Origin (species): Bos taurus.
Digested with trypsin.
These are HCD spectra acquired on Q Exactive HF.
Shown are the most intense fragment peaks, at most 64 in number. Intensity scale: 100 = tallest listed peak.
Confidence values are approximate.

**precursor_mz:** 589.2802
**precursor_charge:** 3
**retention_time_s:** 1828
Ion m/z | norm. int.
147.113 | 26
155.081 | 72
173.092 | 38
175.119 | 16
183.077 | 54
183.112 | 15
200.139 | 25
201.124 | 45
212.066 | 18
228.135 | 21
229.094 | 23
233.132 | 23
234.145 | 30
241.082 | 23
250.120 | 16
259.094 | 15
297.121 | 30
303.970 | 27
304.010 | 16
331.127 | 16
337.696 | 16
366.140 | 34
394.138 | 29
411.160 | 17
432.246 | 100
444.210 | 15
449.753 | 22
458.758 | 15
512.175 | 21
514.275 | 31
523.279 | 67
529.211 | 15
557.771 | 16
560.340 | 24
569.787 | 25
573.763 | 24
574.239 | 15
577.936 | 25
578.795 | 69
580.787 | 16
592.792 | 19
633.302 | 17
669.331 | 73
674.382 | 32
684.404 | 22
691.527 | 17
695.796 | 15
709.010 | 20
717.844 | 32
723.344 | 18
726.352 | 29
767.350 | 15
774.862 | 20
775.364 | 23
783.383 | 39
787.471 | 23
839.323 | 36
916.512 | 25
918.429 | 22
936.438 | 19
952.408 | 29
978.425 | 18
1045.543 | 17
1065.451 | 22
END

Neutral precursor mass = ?
1764.819 Da, found by subtracting 1.00728 from the m/z and multiplying the difference by 3.

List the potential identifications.
EANNYEEELNKPTSK 99%

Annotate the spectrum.
mz,ion
147.113,y1
173.092,a2
183.077,b2-18
200.139,int LN-28
228.135,int LN
229.094,int NN
234.145,y2
241.082,int EE-18
259.094,int EE
297.121,b3-18
337.696,y6^2+
411.160,b4-18
432.246,y4
449.753,y8-18^2+
458.758,y8^2+
514.275,y9-18^2+
523.279,y9^2+
560.340,y5
578.795,y10-18^2+
669.331,y11^2+
674.382,y6
717.844,y12-17^2+
726.352,y12^2+
774.862,y13-17^2+
775.364,y13-17^2+ iso1
783.383,y13^2+
787.471,y7
916.512,y8
1045.543,y9

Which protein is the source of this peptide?
Secretogranin-3 (SCG3, A6QLI2), residues 207 to 221.

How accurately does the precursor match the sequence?
Error +1.2 ppm vs. calculated m/z 589.2795.

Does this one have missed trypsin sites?
No missed sites.

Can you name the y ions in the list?
y1, y2, y4, y5, y6, y7, y8, y9, y11, y12 and y13.